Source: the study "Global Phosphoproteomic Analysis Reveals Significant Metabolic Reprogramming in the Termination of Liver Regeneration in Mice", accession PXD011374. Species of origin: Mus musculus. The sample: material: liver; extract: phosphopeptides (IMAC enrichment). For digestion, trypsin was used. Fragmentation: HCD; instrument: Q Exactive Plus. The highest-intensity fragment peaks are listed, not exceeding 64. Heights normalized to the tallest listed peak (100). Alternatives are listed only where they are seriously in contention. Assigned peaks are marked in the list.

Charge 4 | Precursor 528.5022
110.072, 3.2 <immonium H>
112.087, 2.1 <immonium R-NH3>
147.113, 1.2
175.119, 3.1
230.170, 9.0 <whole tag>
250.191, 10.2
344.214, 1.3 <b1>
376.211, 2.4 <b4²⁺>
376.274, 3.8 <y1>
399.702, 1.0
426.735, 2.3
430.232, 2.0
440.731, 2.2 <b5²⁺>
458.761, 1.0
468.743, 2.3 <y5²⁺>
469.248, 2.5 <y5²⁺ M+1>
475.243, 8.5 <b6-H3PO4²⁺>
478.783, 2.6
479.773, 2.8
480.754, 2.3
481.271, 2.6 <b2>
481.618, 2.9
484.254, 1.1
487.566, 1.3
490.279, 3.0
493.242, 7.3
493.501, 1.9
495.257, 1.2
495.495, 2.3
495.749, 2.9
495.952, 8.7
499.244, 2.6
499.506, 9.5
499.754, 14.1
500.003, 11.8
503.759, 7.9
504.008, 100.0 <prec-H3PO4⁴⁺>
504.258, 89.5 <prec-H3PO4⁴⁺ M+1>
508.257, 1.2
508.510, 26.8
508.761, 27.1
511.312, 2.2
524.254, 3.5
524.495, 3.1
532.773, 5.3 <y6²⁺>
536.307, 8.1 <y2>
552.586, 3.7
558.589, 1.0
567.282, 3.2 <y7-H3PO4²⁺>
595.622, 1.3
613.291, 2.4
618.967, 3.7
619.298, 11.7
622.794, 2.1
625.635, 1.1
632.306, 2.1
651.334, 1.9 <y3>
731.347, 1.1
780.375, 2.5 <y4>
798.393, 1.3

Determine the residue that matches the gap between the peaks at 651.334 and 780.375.
The residue matching the gap of 129.041 is glutamate (E), residue mass 129.043.

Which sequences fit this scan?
{"[TMT6plex]-NHNRES[Phospho]QREDC[Carbamidomethyl]K[TMT6plex]": "99%"}

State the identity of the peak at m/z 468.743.
m/z 468.743 is labelled y5²⁺, which refers to the last 5 residues (REDCK), charge 2+.

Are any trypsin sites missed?
Cleavage was missed after R4 and R8, for a total of 2.

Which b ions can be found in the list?
b1, b2, b4 and b5.

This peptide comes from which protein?
Monocarboxylate transporter 12 (Slc16a12, Q8BGC3), residues 209 to 220.